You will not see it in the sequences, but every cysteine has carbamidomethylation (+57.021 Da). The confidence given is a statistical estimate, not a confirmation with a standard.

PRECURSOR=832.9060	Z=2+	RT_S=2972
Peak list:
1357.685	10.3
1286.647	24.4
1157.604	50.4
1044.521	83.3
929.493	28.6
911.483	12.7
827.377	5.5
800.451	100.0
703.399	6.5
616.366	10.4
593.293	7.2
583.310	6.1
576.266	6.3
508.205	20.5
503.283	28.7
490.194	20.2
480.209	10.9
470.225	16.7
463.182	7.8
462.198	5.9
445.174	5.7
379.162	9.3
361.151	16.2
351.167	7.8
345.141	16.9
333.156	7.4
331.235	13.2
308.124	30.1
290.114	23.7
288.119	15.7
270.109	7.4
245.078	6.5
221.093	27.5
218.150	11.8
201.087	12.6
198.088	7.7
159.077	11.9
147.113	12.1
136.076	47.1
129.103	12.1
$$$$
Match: YGSAEIDEPSIGDIAK
How sure: 0.99
Modifications: none | Mass error: +2.0 ppm | Share of listed intensity explained: 93% | Cleavages seen: 13 of 15 | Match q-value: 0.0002 | Residues whose order the peaks leave open: Y1-G2, G12-D13
Explained peaks: 129.103 y1-H2O | 136.076 immonium Y | 147.113 y1 | 159.077 int SA | 201.087 int AE | 218.150 y2 | 221.093 b2 | 245.078 int DE | 270.109 int SAE-H2O | 288.119 int SAE | 290.114 b3-H2O | 308.124 b3 | 331.235 y3 | 345.141 int GSAE | 351.167 a4 | 361.151 b4-H2O | 379.162 b4 | 470.225 int PSIGD | 480.209 a5 | 490.194 b5-H2O | 503.283 y5 | 508.205 b5 | 583.310 int PSIGDI | 616.366 y6 | 703.399 y7 | 800.451 y8 | 911.483 y9-H2O | 929.493 y9 | 1044.521 y10 | 1157.604 y11 | 1286.647 y12 | 1357.685 y13

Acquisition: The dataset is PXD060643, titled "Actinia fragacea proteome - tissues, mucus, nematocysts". The sample originates from Actinia fragacea. Experimental condition: extract: SDT buffer protein extract, trypsin digest. Cleaved with trypsin. Peptides were fragmented with HCD and the spectra were recorded on Q Exactive HF.